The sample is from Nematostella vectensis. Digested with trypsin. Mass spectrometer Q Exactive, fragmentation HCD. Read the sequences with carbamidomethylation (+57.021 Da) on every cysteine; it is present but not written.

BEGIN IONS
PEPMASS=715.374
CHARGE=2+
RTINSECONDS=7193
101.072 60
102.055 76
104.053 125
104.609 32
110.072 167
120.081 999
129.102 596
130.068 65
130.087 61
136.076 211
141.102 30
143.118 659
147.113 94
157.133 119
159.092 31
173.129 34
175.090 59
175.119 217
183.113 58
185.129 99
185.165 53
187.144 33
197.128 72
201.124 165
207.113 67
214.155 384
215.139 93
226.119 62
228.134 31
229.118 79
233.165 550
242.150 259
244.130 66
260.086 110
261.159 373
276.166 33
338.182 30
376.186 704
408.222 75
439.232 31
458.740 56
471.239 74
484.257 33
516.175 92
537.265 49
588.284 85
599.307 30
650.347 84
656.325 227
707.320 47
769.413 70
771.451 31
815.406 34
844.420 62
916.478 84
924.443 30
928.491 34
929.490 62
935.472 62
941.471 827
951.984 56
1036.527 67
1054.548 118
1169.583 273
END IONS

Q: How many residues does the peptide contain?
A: Number of residues: 11.

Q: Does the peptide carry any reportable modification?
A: Negative.

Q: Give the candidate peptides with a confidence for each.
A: FLDLPEYLTYR
Reliability: almost certain, 99%
Other possibilities: none close

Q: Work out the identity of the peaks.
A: imm E (102.06), imm F (120.08), imm Y (136.08), y1+ (175.12), int(LT-CO) (187.14), int(LT-H2O) (197.13), int(LD-CO) (201.12), int(LT) (215.14), int(LD) (229.12), a2+ (233.17), b2+ (261.16), y2+ (338.18), b3+ (376.19), y3+ (439.23), y7++ (471.24), y6+ (844.42), y7-NH3+ (924.44), y7+ (941.47), y8+ (1054.55), y9+ (1169.58)

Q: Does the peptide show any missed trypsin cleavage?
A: There are none.

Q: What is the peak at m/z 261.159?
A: m/z 261.159 corresponds to b2+, i.e. the first 2 residues (FL), charge 1+.

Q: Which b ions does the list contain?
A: b2 and b3.

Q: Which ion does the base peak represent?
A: Peak m/z 120.081 -> imm F: the immonium ion of phenylalanine.